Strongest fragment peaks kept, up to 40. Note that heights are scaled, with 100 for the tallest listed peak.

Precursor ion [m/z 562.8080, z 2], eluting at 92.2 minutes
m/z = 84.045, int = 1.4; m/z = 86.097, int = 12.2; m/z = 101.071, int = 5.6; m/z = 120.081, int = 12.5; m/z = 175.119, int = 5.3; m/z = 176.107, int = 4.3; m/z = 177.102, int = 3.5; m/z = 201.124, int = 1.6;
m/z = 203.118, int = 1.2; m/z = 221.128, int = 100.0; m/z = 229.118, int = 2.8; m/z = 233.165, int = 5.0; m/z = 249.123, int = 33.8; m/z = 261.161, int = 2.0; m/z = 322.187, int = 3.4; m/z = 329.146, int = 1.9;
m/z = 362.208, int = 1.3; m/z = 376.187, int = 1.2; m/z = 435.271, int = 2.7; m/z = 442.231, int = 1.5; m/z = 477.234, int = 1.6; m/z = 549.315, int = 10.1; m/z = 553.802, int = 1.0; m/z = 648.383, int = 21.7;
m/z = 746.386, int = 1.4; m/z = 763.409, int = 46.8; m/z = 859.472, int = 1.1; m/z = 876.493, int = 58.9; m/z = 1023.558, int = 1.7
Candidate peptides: {"TFIDVNLFR": "99%"}
Modifications: none
Chemical formula: C53H81N13O14
Error: -1.0 ppm
Protein match: HdeA/HdeB family protein (EHO51_11260, A0A3G8M5X2)
Residues whose order the peaks leave open: none
Peaks accounted for:
86.10: immonium L/I
120.08: immonium F
175.12: y1
201.12: int ID-28
221.13: a2
229.12: int ID
233.17: int FI-28
249.12: b2
261.16: int FI
322.19: y2
329.15: int DVN
362.21: b3
376.19: int FID
435.27: y3
442.23: int IDVN
477.23: b4
549.32: y4
553.80: precursor-18^2
648.38: y5
746.39: y6-17
763.41: y6
859.47: y7-17
876.49: y7
1023.56: y8

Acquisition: Taxon: Methylocystis hydrogenophila. Sample details: strain: SC2; material: cells. Digestion was done with trypsin. Measured on Q Exactive.